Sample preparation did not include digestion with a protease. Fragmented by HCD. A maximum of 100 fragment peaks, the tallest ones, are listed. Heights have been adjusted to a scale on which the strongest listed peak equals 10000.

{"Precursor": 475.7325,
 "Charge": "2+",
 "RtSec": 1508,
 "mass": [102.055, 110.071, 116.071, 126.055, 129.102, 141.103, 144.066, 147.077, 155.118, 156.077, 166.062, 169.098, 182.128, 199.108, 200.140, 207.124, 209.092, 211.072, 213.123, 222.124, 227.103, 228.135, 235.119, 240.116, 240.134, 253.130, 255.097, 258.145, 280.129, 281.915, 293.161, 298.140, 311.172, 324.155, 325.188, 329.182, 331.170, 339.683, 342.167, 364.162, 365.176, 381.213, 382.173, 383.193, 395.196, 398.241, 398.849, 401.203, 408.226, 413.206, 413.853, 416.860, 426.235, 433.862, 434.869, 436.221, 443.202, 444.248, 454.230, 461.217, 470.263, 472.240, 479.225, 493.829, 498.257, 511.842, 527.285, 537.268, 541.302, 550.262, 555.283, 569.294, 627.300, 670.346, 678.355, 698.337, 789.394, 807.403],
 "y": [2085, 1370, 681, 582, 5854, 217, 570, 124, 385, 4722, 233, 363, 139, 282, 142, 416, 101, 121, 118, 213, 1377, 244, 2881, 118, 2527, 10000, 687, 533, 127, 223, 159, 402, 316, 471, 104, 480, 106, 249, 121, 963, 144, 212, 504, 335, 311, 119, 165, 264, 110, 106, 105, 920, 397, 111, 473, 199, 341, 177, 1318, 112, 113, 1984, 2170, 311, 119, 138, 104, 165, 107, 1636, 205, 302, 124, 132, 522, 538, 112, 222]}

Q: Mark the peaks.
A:
y1+: 156.08
y2+: 253.13
y3+: 382.17
y4+: 479.23
y4++: 240.12
y5+: 550.26
y6+: 678.36
y6++: 339.68
y7+: 807.40
b1+: 144.07
b3+: 401.20
b4+: 472.24
b5+: 569.29
b6+: 698.34
y2-H2O+: 235.12
y3-H2O+: 364.16
y4-H2O+: 461.22
y6-NH3++: 331.17
y7-H2O+: 789.39
y7-H2O++: 395.20
b2-H2O+: 255.10
b3-H2O+: 383.19
b4-H2O+: 454.23
a1+: 116.07
a4+: 444.25
a5+: 541.30
a6+: 670.35
AP-CO internal: 141.10
AP internal: 169.10
PE-CO internal: 199.11
KA internal: 200.14
PE-H2O internal: 209.09
PE internal: 227.10
EK-H2O internal: 240.13
EK internal: 258.15
APE-H2O internal: 280.13
APE internal: 298.14
EKA-H2O internal: 311.17
PEP internal: 324.16
EKA internal: 329.18
EKAP internal: 426.24
immonium E: 102.06
immonium H: 110.07

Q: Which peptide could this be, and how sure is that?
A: [Acetyl]-TEKAPEPH - firm

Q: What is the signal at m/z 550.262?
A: Ion y5+ is the peak at m/z 550.262: the last 5 residues (APEPH), charge 1+.

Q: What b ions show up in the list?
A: b1, b3, b4, b5 and b6.

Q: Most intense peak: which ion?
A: Identity of m/z 253.130: y2+ - the last 2 residues (PH), charge 1+.